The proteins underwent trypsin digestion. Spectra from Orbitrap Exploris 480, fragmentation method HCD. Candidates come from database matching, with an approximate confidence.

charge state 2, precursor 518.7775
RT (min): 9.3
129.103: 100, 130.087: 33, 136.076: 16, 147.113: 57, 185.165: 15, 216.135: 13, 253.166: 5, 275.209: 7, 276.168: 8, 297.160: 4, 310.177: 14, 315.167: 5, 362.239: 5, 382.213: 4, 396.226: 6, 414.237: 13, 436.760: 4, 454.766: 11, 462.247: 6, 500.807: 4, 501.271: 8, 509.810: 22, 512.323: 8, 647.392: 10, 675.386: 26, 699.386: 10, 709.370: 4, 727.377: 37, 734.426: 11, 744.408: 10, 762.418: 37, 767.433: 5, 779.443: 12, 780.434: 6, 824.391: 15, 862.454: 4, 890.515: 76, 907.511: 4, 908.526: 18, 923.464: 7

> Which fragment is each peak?
y1 147.11, y2 310.18, y5 709.37, y6 824.39, y7 923.46, b6 727.38, y1-H2O 129.10, y1-NH3 130.09, a2 185.17, a6 699.39, Y immonium 136.08

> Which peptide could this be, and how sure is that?
#1 LVDRNEYK | 0.99
Probable co-eluting peptide: IRELYSKK (2+), giving y2 275.21, y3 362.24, b4 512.32, b5 675.39, b6 762.42, y6 767.43, b7 890.52